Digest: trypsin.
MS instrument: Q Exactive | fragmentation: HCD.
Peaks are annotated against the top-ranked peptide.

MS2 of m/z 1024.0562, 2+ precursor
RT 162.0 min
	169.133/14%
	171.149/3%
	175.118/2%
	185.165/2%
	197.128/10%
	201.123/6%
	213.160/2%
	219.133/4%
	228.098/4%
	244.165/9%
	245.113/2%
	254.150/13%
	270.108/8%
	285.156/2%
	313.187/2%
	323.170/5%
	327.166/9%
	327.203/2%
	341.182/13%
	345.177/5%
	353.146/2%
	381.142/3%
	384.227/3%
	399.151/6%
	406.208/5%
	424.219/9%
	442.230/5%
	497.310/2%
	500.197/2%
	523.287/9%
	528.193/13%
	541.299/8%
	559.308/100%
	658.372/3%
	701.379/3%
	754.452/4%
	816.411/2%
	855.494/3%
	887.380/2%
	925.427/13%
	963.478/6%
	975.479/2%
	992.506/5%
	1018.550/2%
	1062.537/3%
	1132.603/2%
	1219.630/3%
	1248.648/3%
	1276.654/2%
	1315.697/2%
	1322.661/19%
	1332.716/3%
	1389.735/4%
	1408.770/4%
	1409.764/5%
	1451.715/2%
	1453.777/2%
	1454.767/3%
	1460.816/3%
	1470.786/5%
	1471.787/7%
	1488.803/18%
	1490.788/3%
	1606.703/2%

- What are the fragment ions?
  y2 (219.133); y6 (559.308); y7 (658.372); b2 (213.160); b3 (327.203); b4 (384.227); b5 (497.310); b7 (754.452); b8 (855.494); b9 (1018.550); b10 (1132.603); b11 (1219.630); b12 (1332.716); b13 (1389.735); b14 (1488.803); y2-H2O (201.123); y4-H2O (345.177); y6-H2O (541.299); y13-NH3 (1276.654); b12-NH3 (1315.697); b14-H2O (1470.786); b14-NH3 (1471.787); a2 (185.165); a14 (1460.816); internal VP-CO (169.133); internal VP (197.128); internal GVP (254.150); internal LNG (285.156); internal PVGS (341.182); internal PVGST (442.230)

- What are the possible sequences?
  VLNGLKETYNSLGVPVGSTV (99%)

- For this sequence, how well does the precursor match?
  Theoretical m/z = 1024.0571, thus error = -0.9 ppm.

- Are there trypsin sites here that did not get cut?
  Uncut after K6; total 1.